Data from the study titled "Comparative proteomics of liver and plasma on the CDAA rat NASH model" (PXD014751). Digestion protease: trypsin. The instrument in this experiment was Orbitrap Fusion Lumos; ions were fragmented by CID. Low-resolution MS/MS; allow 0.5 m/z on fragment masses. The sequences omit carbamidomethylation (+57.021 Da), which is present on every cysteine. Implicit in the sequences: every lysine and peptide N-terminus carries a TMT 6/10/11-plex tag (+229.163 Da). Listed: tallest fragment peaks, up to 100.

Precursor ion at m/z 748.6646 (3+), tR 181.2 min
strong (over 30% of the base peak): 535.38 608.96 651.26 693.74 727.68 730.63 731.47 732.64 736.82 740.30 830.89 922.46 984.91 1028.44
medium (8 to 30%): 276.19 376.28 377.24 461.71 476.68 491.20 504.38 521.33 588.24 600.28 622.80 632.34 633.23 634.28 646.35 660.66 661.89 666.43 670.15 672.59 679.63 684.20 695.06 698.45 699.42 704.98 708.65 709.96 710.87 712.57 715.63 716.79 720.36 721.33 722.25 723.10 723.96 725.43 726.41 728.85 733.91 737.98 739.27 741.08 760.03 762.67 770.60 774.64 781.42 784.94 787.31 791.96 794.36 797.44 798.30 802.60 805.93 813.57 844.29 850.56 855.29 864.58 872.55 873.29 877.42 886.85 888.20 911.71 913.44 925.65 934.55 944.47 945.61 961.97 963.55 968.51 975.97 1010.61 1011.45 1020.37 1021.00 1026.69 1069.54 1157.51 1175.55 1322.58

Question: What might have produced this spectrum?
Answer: ESYGQQFFDDFCNTTR
Chance of being right: 99%
Close rivals: none

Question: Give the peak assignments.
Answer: y2 at 276.19, y3 at 377.24, y4 at 491.20, b7++ at 535.38, y9++ at 588.24, b8++ at 608.96, y5-NH3 at 634.28, y5 at 651.26, y10++ at 661.89, b4 or b9++ at 666.43, b10++ at 723.96, b5 at 794.36, b11++ at 797.44, b12++ at 877.42, y7 at 913.44, b6 at 922.46, b13++ or y15-H2O++ at 934.55, b14++ at 984.91, y8 at 1028.44, b7 at 1069.54, y9 at 1175.55, y10 at 1322.58

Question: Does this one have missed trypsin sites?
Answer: No.

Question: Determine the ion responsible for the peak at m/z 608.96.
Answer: mz=608.96; ion=b8++; description=the first 8 residues (ESYGQQFF), charge 2+